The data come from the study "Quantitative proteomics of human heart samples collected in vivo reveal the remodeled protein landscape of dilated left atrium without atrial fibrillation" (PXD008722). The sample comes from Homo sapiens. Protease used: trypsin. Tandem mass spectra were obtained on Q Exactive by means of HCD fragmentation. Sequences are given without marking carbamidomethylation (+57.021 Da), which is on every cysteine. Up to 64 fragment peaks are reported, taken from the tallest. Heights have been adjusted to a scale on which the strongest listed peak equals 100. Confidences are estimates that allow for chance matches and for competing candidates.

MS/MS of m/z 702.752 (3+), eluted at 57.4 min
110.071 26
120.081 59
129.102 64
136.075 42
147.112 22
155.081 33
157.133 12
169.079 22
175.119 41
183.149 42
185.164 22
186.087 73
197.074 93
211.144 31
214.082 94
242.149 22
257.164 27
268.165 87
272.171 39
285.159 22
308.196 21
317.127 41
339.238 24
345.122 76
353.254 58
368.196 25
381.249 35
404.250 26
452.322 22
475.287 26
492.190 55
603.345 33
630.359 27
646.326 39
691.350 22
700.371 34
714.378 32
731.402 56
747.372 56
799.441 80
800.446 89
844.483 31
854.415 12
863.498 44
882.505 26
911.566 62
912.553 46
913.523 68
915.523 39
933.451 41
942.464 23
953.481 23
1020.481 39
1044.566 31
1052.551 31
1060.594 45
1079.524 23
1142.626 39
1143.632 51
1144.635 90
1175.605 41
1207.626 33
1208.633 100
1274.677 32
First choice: LPGIPIKIVMEAIQQASVAK (confidence 0.99)
Calculated monoisotopic mass: 2105.2282 Da; Share of listed intensity explained: 28%; Backbone bonds with an ion: 13 of 19; Order not fixed by the main ion series: L1-P2, P5-I8, S17-A19
What each peak is: b3 at 268.165 | y1-H2O at 129.102 | a4 at 353.254 | y7 at 731.402 | y16 2+ at 863.498 | a2 at 183.149 | y11 at 1175.605 | y9 at 915.523 | b4 at 381.249 | y6 at 603.345 | y12 at 1274.677 | y7-NH3 at 714.378 | y10 at 1044.566 | b2 at 211.144 | y8 at 844.483 | y4 at 404.250 | y5 at 475.287 | internal PIK at 339.238 | y1 at 147.112 | internal IPIK at 452.322